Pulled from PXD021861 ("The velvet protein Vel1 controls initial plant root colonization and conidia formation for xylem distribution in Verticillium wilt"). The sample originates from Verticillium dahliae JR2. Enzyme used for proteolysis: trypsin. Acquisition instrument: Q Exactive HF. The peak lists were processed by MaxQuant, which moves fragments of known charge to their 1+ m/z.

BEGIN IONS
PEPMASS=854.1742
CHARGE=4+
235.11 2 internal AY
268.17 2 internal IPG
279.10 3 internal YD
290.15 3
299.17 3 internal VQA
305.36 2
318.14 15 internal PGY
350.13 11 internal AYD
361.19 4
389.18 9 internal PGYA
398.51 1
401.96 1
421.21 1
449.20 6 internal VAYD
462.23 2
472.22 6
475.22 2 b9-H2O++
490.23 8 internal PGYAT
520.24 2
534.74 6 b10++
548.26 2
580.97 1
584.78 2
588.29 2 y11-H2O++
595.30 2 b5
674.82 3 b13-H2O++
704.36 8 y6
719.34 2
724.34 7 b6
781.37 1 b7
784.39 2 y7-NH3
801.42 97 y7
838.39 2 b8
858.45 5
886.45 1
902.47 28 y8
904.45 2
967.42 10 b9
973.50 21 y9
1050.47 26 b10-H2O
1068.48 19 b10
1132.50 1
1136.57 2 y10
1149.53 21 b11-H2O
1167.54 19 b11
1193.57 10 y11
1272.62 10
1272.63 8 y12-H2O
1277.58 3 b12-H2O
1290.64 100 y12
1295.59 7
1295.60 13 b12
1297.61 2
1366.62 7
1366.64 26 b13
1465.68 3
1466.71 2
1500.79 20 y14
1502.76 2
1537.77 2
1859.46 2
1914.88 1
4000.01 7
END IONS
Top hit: SIAHWEGGETVQAVAYDVPIPGYATPSTNNLR
Match probability: 99%
Elemental formula: C152H229N41O49 | Theoretical neutral mass: 3412.6688 Da | Share of listed intensity explained: 86%